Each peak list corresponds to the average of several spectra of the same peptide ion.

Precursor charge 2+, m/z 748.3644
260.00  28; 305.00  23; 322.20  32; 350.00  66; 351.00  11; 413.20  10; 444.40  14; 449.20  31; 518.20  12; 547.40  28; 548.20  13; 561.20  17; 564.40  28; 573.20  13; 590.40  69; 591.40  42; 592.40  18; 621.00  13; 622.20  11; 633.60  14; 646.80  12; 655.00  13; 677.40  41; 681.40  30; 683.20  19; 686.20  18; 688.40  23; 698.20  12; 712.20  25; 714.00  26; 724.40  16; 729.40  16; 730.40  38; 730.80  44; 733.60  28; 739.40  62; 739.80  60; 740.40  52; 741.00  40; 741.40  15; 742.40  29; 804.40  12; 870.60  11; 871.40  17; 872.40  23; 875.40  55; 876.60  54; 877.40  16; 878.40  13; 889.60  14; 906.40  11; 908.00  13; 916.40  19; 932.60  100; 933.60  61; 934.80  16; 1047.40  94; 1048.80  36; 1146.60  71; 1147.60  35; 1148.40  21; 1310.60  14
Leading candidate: WYVDGPTSPAFQK
Confidence: firm, 99%
Could also be: none close
Modified residues: none
Monoisotopic mass: 1494.7143 Da
Explained intensity: 42%
Cleavages seen: 6 of 12
Explained peaks:
322.20: a(2)
350.00: b(2)
351.00: b(2) 13C
449.20: b(3)
564.40: b(4)
590.40: y(5)
677.40: y(6)
739.40: prec-H2O 2+
875.40: y(8)
906.40: b(8)
932.60: y(9)
933.60: y(9) 13C
1047.40: y(10)
1146.60: y(11)
1147.60: y(11) 13C

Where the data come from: Sample: Danio rerio. MS/MS fragmentation: CID. The fragment scans are low resolution (about ±0.5 m/z).